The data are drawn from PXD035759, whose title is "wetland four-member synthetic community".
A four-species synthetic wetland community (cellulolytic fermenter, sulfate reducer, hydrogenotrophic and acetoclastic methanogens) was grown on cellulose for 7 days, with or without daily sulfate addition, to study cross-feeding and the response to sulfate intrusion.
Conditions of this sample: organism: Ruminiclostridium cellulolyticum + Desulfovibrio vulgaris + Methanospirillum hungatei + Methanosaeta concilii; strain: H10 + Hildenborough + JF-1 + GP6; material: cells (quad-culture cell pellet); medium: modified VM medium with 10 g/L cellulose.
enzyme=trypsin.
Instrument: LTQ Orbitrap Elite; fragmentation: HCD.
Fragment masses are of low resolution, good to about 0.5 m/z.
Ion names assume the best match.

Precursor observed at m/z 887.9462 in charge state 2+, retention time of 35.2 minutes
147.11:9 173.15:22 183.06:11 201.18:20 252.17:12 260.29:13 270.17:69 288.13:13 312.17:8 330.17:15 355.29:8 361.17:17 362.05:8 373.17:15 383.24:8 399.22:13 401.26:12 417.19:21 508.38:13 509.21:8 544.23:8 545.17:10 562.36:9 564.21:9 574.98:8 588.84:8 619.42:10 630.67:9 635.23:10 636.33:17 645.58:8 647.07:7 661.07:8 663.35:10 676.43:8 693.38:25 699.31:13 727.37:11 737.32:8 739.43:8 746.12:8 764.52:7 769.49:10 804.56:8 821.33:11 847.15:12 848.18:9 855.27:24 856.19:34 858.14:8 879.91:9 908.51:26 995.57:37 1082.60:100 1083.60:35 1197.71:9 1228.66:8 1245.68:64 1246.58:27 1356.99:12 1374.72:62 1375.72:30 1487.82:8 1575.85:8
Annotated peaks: 147.11 [y1+] | 260.29 [y2+] | 361.17 [y3+] | 508.38 [y4+] | 636.33 [y5+] | 908.51 [y8+] | 995.57 [y9+] | 1082.60 [y10+] | 1245.68 [y11+] | 1374.72 [y12+] | 1487.82 [y13+] | 201.18 [b2+] | 288.13 [b3+] | 401.26 [b4+] | 619.42 [y5-NH3+] | 676.43 [y6-NH3+] | 804.56 [y7-NH3+] | 1228.66 [y11-NH3+] | 183.06 [b2-H2O+] | 270.17 [b3-H2O+] | 383.24 [b4-H2O+] | 173.15 [a2+] | 693.38 [b6+ or y6+] | 1083.60 [y10+ iso1] | 1246.58 [y11+ iso1] | 1375.72 [y12+ iso1]
Best match: ISSIEYSSSQGQFTLK [very high]
Error: -0.4 ppm | Bond coverage: 12 of 15 | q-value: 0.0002 | Precursor neutral mass: 1773.878 Da